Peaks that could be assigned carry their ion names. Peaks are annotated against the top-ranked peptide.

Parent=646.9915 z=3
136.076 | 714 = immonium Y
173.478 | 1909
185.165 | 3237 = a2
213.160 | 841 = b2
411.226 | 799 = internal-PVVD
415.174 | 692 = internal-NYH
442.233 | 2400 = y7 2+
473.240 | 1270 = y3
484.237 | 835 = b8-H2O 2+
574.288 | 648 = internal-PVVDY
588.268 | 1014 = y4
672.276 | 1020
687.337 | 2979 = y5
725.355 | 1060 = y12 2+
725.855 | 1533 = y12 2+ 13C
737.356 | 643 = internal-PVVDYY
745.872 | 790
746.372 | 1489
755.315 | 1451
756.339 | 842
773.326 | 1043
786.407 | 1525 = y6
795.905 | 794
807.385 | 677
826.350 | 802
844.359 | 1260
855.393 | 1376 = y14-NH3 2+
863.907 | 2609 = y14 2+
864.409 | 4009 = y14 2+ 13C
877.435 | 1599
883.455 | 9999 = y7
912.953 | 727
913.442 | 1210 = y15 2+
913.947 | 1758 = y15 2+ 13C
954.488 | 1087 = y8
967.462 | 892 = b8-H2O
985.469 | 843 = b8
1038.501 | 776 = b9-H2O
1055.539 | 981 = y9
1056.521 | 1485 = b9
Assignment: LVNYHEQTAPVVDYYK (confidence 99%)
Theoretical neutral mass: 1937.9523 Da
Precursor mass error: +0.2 ppm
Cleavages seen: 10 of 15
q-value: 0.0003
Source protein: Adenylate kinase (adk1, B6JZJ8)
Position in protein: 176-191
Species: Schizosaccharomyces japonicus
Measured neutral mass: 1937.953 Da

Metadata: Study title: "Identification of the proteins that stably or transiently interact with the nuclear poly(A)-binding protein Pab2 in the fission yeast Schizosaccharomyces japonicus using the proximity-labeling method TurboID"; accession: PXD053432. Material from Schizosaccharomyces japonicus was analysed. Recorded for this sample: material: vegetative cells; genotype: Pab2-TurboID fusion; treatment: bait: Pab2-TurboID proximity labeling; extract: streptavidin enrichment of biotinylated proteins. Digestion was done with trypsin. For these measurements the instrument was Orbitrap Fusion and fragmentation was done by HCD.